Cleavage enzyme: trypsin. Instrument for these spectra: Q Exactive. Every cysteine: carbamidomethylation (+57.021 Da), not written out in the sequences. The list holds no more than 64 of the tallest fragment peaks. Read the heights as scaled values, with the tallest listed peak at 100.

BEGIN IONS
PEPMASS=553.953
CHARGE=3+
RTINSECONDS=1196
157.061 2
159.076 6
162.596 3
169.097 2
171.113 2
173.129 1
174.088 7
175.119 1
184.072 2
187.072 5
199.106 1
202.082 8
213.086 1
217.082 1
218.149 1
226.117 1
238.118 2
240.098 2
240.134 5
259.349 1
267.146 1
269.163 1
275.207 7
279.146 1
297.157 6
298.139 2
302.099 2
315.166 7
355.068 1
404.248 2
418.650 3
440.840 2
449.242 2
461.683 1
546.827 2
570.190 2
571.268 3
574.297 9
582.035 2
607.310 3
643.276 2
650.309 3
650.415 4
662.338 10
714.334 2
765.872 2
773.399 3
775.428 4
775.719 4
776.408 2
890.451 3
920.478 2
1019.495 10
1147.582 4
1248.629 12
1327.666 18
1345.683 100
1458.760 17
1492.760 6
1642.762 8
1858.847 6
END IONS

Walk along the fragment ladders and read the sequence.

With a charge of 3+, the precursor at m/z 553.953 amounts to 1658.837 Da as a neutral molecule.

Reading from the C-terminal end, the y series starts at water plus a proton (19.018):
y2 275.207: +256.189 = a mass that would fit K + K
y3 404.248: +129.041 = E
y5 662.338: +258.090 = a mass that would fit E + E
y6 775.428: +113.090 = L/I
y7 890.451: +115.023 = D
y8 1019.495: +129.044 = E
y9 1147.582: +128.087 = K
y10 1248.629: +101.047 = T
y11 1345.683: +97.054 = P
y12 1458.760: +113.077 = L/I
Whole peptide (MH+) minus the last y ion: 201.08 = possibly N + S (order not shown)

Beginning at a proton (1.007), read the b ions from the N-terminus:
b2 202.082: +201.075 = possibly N + S (order not shown)
b3 315.166: +113.084 = L/I

These singly charged ions give only part of the sequence: {201.075}LPTKEDL{258.090}E{256.189}. Leu and Ile weigh the same, so both are written L.

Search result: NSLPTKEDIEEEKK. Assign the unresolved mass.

- NS: calculated 201.075, observed 201.075
- EE: calculated 258.085, observed 258.090
- KK: calculated 256.190, observed 256.189
The peptide's calculated mass is 1658.836 Da.

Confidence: 0.99
What each peak is:
171.113,internal PT-CO
174.088,a2
184.072,b2-H2O
199.106,internal PT
202.082,b2
267.146,y4²⁺
275.207,y2
297.157,b3-H2O
298.139,b3-NH3
315.166,b3
404.248,y3
571.268,internal PTKED
574.297,y9²⁺
662.338,y5
773.399,y13²⁺
775.428,y6
890.451,y7
1019.495,y8
1147.582,y9
1248.629,y10
1327.666,y11-H2O
1345.683,y11
1458.760,y12